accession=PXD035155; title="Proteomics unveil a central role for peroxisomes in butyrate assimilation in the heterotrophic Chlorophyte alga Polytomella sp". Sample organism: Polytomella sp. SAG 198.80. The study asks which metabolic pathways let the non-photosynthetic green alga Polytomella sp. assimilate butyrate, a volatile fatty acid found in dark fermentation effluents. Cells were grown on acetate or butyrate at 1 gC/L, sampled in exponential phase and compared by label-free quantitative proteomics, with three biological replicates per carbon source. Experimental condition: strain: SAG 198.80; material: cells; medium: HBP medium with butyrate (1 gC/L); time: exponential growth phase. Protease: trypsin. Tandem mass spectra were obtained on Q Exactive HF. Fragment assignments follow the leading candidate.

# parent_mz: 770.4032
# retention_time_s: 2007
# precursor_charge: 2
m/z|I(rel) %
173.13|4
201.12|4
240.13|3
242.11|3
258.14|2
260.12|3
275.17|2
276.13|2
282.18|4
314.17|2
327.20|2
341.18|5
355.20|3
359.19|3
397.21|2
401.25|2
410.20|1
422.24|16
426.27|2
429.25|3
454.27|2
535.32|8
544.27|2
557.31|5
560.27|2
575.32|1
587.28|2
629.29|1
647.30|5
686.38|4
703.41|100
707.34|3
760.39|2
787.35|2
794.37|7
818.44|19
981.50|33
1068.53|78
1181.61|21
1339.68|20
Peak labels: 173.13 -> a2, 201.12 -> b2, 240.13 -> b3-18, 242.11 -> int(TGT-18), 258.14 -> b3, 260.12 -> int(TGT), 275.17 -> y2, 276.13 -> int(FQ), 282.18 -> int(PAL), 341.18 -> b4-18, 359.19 -> b4, 397.21 -> int(DPAL), 422.24 -> y3, 429.25 -> int(PALF), 454.27 -> b5-18, 535.32 -> y4, 557.31 -> int(PALFQ), 686.38 -> y6-17, 703.41 -> y6, 818.44 -> y7, 981.50 -> y8, 1068.53 -> y9, 1181.61 -> y10, 1339.68 -> y12
Proposed sequence: VTGTLSYDPALFQK, probability 99%
Modifications: none; Formula: C71H110N16O22; Theoretical neutral mass: 1538.7981 Da; Share of listed intensity explained: 90%; Measured neutral mass: 1538.792 Da; Order not shown by the fragments: V1-T2, P9-A10, Q13-K14